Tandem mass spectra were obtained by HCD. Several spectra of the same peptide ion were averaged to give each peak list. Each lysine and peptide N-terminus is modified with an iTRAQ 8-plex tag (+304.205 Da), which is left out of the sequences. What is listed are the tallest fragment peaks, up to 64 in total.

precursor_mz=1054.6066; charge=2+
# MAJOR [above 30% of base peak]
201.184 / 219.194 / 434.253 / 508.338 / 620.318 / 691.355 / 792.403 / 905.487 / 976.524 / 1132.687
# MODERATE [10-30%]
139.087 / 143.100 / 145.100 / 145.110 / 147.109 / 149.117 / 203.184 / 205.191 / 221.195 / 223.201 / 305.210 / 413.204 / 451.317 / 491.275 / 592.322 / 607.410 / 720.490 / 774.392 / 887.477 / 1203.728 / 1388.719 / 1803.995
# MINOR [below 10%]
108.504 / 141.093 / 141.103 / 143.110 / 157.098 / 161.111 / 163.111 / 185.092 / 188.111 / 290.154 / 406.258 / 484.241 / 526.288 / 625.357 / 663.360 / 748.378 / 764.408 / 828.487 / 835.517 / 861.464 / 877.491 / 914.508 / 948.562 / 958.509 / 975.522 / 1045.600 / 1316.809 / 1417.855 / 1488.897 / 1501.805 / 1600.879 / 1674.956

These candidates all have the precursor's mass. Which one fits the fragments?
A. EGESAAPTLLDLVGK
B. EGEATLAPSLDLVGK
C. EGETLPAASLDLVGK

The answer is EGEATLAPSLDLVGK, option B. How many b and y ions does each candidate match? 13 for A, 21 for B and 13 for C.

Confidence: 0.99
Assignments: 157.098 int VG, 185.092 int PS, 305.210 cleaved tag, 406.258 a1, 413.204 int PSLD, 434.253 b1, 451.317 y1, 491.275 b2, 508.338 y2, 526.288 int PSLDL, 592.322 a3, 607.410 y3, 620.318 b3, 625.357 int PSLDLV, 663.360 a4, 691.355 b4, 720.490 y4, 764.408 a5, 774.392 b5-H2O, 792.403 b5, 835.517 y5, 877.491 a6, 887.477 b6-H2O, 905.487 b6, 958.509 b7-H2O, 976.524 b7, 1045.600 p-H2O^2, 1132.687 y8, 1203.728 y9, 1316.809 y10, 1388.719 b11, 1417.855 y11, 1488.897 y12, 1501.805 b12, 1600.879 b13, 1674.956 y14